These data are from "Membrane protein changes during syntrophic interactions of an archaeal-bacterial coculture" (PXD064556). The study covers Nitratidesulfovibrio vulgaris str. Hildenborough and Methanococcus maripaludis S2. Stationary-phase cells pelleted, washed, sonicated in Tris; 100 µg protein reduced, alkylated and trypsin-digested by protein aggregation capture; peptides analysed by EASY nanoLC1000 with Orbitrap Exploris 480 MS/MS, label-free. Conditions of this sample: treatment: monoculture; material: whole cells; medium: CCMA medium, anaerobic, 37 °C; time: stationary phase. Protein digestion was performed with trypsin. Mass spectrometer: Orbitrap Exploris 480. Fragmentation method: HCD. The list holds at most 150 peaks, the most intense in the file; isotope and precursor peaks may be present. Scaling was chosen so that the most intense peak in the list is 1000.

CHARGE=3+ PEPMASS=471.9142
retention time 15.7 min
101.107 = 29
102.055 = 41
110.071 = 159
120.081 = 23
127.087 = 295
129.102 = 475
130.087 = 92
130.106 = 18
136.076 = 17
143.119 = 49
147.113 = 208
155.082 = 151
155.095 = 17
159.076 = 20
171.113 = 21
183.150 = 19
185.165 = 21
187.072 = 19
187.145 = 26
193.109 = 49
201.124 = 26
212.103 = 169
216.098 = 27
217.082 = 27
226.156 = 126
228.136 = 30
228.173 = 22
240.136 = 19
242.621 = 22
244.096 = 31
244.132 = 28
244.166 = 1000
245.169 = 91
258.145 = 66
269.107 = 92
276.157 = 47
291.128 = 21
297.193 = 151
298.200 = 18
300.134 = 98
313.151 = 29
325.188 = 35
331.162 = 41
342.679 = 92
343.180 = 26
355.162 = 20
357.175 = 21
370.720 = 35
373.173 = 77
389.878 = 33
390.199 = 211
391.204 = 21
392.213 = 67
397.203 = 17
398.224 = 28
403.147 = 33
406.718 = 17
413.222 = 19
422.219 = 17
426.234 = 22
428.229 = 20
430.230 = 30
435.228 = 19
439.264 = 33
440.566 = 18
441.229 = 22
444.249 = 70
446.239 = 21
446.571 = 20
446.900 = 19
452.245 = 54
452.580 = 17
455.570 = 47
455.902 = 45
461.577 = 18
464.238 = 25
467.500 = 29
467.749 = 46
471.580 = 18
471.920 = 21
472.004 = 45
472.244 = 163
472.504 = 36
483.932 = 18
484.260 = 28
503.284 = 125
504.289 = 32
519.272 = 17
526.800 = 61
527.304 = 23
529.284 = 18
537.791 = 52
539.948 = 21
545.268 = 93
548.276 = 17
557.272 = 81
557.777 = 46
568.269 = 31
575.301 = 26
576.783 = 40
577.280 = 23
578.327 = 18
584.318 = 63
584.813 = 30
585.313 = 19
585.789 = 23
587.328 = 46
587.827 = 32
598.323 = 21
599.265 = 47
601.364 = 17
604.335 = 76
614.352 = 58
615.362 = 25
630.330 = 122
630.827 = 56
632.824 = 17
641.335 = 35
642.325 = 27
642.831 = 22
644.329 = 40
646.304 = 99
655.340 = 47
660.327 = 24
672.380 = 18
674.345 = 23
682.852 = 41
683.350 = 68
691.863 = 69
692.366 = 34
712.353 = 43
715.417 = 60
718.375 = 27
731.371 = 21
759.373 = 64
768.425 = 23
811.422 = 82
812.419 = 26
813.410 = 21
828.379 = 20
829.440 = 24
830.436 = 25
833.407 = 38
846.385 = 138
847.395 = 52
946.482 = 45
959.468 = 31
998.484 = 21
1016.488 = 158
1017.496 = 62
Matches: {"GPGLSDKITDADPK": "99%"}
Calculated mass: 1412.7147 Da | Mass error: +4.3 ppm | Intensity explained: 43% | Cleavages seen: 9 of 13 | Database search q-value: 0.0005 | From protein: 2,3-bisphosphoglycerate-independent phosphoglycerate mutase (apgM, Q6LXB3) | Observed mass: 1412.721 Da | Order taken from the database: G1-P2, S5-D6, T9-D10, A11-D12
Peak assignments: 147.113: y1, 244.166: y2, 430.230: y4, 646.304: y6, 444.249: y8++, 630.330: y12++, 155.082: b2, 212.103: b3, 325.188: b4, 655.340: b7, 768.425: b8, 585.789: b12++, 129.102: y1-H2O, 130.087: y1-NH3, 226.156: y2-H2O, 426.234: b9-H2O++, 519.272: b11-H2O++, 576.783: b12-H2O++, 127.087: a2, 297.193: a4, 240.136: internal-GLS-H2O, 258.145: internal-GLS, 313.151: internal-SDK-H2O, 331.162: internal-SDK, 373.173: internal-GLSD, 403.147: internal-TDAD, 598.323: internal-PGLSDK, 101.107: imm. K, 130.106: y1-H2O iso1, 245.169: y2 iso1, 577.280: b12-H2O++ iso1, 630.827: y12++ iso1
Likely co-fragmented peptide: HMKSDIVKLDNTINEK (4+, m/z 472.00): 269.107: b2, 276.157: y2, 390.199: y3, 397.203: b3, 503.284: y4, 599.265: b5, 604.335: y5, 718.375: y6, 946.482: y8